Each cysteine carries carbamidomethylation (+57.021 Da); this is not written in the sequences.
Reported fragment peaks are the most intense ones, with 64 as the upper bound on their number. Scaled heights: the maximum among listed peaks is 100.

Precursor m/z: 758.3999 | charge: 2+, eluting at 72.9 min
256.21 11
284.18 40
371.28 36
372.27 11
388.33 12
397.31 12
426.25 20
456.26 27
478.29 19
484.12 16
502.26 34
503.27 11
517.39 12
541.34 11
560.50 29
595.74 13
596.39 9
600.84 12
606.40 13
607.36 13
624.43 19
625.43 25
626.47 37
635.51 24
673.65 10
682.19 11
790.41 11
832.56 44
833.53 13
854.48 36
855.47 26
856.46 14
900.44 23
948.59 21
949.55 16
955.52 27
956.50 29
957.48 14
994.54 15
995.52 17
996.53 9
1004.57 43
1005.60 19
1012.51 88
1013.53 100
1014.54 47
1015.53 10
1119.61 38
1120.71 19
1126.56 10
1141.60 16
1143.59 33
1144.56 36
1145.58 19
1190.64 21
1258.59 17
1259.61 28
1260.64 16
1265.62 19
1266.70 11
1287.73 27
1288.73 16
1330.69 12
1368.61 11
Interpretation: DIPADGDTTIEIKK
Estimated probability: 99%
PTMs: none
Precursor mass error: +1.6 ppm
Share of listed intensity explained: 25%
Cleavages seen: 7 of 13
Measured neutral mass: 1514.785 Da
Identified fragments: 371.28 (y3-NH3), 372.27 (y3-NH3+i), 388.33 (y3), 397.31 (b4), 517.39 (y4), 541.34 (a6), 560.50 (y10^2), 832.56 (y7), 833.53 (y7+i), 1004.57 (y9), 1005.60 (y9+i), 1119.61 (y10), 1120.71 (y10+i), 1190.64 (y11), 1287.73 (y12), 1288.73 (y12+i)

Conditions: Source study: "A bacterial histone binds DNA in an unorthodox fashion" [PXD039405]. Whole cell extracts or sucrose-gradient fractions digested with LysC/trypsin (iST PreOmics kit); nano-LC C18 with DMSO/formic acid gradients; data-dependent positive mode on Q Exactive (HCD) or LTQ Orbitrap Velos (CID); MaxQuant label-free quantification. Experimental condition: organism: Bdellovibrio bacteriovorus; material: cells; extract: sucrose gradient top fraction (soluble cytosolic proteins); method: LTQ Orbitrap Velos, CID, 120 min stepped gradient. Enzyme used for proteolysis: trypsin. The method of fragmentation was CID. Fragment tolerance: 0.5 m/z.